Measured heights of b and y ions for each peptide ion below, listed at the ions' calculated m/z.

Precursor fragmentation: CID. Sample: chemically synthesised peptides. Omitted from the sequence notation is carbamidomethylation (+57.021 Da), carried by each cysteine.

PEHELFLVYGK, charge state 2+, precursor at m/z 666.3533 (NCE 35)
204.134, 3 "y2"
227.103, 4 "b2"
363.713, 3 "y6++"
364.162, 6 "b3"
367.198, 20 "y3"
466.266, 14 "y4"
483.258, 3 "b8++"
484.776, 6 "y8++"
493.204, 10 "b4"
553.306, 100 "y9++"
564.790, 2 "b9++"
579.350, 12 "y5"
593.301, 2 "b10++"
606.288, 14 "b5"
617.827, 10 "y10++"
726.419, 21 "y6"
753.357, 12 "b6"
839.503, 23 "y7"
866.441, 17 "b7"
965.509, 24 "b8"
968.545, 23 "y8"
1105.604, 26 "y9"
1128.572, 12 "b9"
1185.594, 14 "b10"
1234.647, 2 "y10"

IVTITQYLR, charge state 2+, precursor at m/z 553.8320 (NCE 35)
175.119, 2 "y1"
213.160, 18 "b2"
288.203, 4 "y2"
314.207, 8 "b3"
427.292, 6 "b4"
447.756, 15 "y7++"
451.266, 10 "y3"
497.290, 9 "y8++"
528.339, 6 "b5"
579.325, 13 "y4"
656.398, 3 "b6"
680.373, 42 "y5"
793.457, 14 "y6"
819.461, 2 "b7"
894.504, 100 "y7"
932.545, 4 "b8"
993.573, 2 "y8"

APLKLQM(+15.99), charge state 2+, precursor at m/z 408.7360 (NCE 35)
166.053, 10 "y1"
169.097, 8 "b2"
282.181, 4 "b3"
294.112, 2 "y2"
324.691, 4 "y5++"
373.217, 100 "y6++"
523.360, 2 "b5"
535.291, 10 "y4"
648.375, 29 "y5"
651.419, 13 "b6"
745.428, 3 "y6"

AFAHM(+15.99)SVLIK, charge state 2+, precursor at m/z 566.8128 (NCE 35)
219.113, 20 "b2"
260.197, 15 "y2"
290.150, 3 "b3"
353.712, 5 "y6++"
373.281, 15 "y3"
380.676, 3 "b7++"
422.241, 65 "y7++"
427.209, 24 "b4"
437.218, 4 "b8++"
457.760, 100 "y8++"
472.349, 5 "y4"
493.760, 2 "b9++"
531.294, 21 "y9++"
559.381, 17 "y5"
574.244, 3 "b5"
661.276, 3 "b6"
706.417, 55 "y6"
760.345, 18 "b7"
843.476, 29 "y7"
873.429, 45 "b8"
914.513, 36 "y8"
986.513, 55 "b9"

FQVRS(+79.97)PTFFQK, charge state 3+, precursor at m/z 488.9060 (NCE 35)
147.113, 1 "y1"
266.156, 1 "b4++"
275.171, 1 "y2"
276.134, 28 "b2"
285.158, 1 "y4++"
349.655, 7 "b5++"
375.203, 6 "b3"
384.208, 18 "y6++"
398.181, 8 "b6++"
422.240, 5 "y3"
448.705, 2 "b7++"
531.304, 1 "b4"
545.758, 30 "y8++"
569.308, 9 "y4"
595.773, 100 "b9++"
659.803, 4 "b10++"
670.356, 1 "y5"
698.302, 4 "b5"
767.409, 7 "y6"
795.355, 1 "b6"

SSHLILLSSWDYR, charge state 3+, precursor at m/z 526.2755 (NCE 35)
175.119, 7 "y1"
213.111, 1 "b4++"
227.108, 4 "y3++"
312.130, 7 "b3"
320.148, 20 "y4++"
326.195, 6 "b6++"
338.182, 62 "y2"
363.664, 33 "y5++"
382.737, 62 "b7++"
407.180, 84 "y6++"
425.214, 6 "b4"
426.253, 27 "b8++"
453.209, 65 "y3"
463.722, 26 "y7++"
469.769, 32 "b9++"
520.264, 11 "y8++"
538.298, 14 "b5"
562.809, 40 "b10++"
576.806, 2 "y9++"
620.322, 36 "b11++"
633.348, 4 "y10++"
639.289, 100 "y4"
651.382, 38 "b6"
701.854, 4 "b12++"
726.321, 50 "y5"
764.466, 56 "b7"
813.353, 53 "y6"
851.499, 19 "b8"
926.437, 3 "y7"
938.531, 4 "b9"

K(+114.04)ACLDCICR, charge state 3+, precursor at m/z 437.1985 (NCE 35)
168.078, 2 "y2++"
175.119, 12 "y1"
224.620, 7 "y3++"
237.610, 2 "b3++"
294.152, 6 "b4++"
304.636, 29 "y4++"
314.182, 18 "b2"
335.150, 100 "y2"
351.666, 82 "b5++"
362.149, 16 "y5++"
418.691, 16 "y6++"
431.681, 2 "b6++"
448.234, 52 "y3"
474.213, 31 "b3"
488.223, 36 "b7++"
498.707, 9 "y7++"
568.238, 10 "b8++"
587.297, 12 "b4"
608.264, 47 "y4"
702.324, 14 "b5"
723.291, 7 "y5"
862.355, 5 "b6"

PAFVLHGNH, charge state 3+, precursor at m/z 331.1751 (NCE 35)
156.077, 22 "y1"
169.097, 18 "b2"
232.604, 26 "y4++"
270.120, 4 "y2"
289.146, 10 "y5++"
316.166, 33 "b3"
338.680, 5 "y6++"
361.703, 3 "b7++"
412.214, 100 "y7++"
415.234, 14 "b4"
418.724, 31 "b8++"
447.733, 91 "y8++"
464.200, 22 "y4"
528.318, 12 "b5"
577.284, 10 "y5"
676.353, 2 "y6"

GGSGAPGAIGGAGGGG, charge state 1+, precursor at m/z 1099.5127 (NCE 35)
375.162, 5 "y6"
432.184, 20 "y7"
545.268, 4 "y8"
555.252, 3 "b8"
668.336, 100 "b9"
725.358, 26 "b10"
770.379, 45 "y11"
782.379, 19 "b11"
841.416, 1 "y12"
853.416, 85 "b12"
910.438, 46 "b13"
967.459, 53 "b14"
985.470, 7 "y14"
1024.481, 89 "b15"
1042.491, 3 "y15"

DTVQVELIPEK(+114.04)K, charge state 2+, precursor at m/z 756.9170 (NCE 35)
316.150, 1 "b3"
389.251, 6 "y2"
444.209, 3 "b4"
543.277, 5 "b5"
599.346, 4 "y9++"
615.346, 100 "y4"
648.880, 5 "y10++"
672.320, 5 "b6"
699.404, 4 "y11++"
728.430, 19 "y5"
785.404, 13 "b7"
841.514, 9 "y6"
898.488, 30 "b8"
970.557, 21 "y7"
1069.625, 10 "y8"
1124.583, 2 "b10"
1197.684, 3 "y9"
1366.721, 1 "b11"